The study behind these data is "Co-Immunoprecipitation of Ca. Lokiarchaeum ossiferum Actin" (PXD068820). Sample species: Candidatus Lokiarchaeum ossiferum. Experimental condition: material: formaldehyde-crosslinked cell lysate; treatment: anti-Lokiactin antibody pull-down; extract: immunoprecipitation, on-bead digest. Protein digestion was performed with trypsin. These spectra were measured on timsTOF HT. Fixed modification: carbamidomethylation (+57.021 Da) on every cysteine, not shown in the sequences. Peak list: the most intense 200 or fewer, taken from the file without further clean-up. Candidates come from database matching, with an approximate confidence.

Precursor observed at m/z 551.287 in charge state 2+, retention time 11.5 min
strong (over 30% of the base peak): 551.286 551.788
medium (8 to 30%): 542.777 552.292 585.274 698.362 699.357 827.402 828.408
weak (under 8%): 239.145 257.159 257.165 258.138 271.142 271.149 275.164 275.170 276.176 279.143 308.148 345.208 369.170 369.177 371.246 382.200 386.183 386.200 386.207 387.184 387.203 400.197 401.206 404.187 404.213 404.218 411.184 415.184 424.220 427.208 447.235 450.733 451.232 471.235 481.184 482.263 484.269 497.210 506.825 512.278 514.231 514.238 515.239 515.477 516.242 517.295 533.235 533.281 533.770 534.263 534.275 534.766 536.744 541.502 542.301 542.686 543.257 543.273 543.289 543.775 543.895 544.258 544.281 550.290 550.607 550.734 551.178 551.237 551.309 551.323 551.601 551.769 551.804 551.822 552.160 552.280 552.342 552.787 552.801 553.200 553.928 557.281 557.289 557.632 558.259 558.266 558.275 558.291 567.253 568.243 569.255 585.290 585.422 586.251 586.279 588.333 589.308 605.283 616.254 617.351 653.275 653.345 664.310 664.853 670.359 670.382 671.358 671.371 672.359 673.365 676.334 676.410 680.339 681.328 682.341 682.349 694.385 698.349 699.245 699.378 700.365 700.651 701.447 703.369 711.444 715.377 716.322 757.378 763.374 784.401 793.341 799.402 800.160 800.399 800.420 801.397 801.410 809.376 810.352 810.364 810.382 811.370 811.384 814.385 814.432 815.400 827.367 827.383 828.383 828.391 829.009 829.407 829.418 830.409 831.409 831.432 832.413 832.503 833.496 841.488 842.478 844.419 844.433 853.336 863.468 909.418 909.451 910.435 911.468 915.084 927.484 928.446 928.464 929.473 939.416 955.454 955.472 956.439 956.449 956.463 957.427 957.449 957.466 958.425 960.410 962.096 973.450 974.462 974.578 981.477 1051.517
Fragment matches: y2-H2O = 257.159, b2 = 271.149, y2 = 275.170, y3-H2O = 386.207, y3-NH3 = 387.184, b3 = 400.197, y3 = 404.213, b4-NH3 = 497.210, b4 = 514.238, y4 = 517.295, precursor-NH3++ = 542.777, precursor++ = 551.286, a5 = 557.281, b5-H2O = 567.253, b5-NH3 = 568.243, b5 = 585.274, y5 = 588.333, a6 = 670.359, a6 iso1 = 671.358, b6-H2O = 680.339, b6-NH3 = 681.328, b6 = 698.362, a7 = 799.402, a7 iso1 = 800.399, a7 iso2 = 801.397, b7-H2O = 809.376, b7-NH3 = 810.382, b7-NH3 iso1 = 811.384, y7-NH3 = 814.385, b7 = 827.402, b7 iso1 = 828.408, b7 iso2 = 829.407, b7 iso2 = 829.418, b7 iso3 = 830.409, y7 = 831.432, b8 = 955.454
Top hit: NRENAIEQK
How sure: very strong, 99%
Mods: none; Calculated mass: 1100.5574 Da; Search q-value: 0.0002; Taxon: Candidatus Lokiarchaeum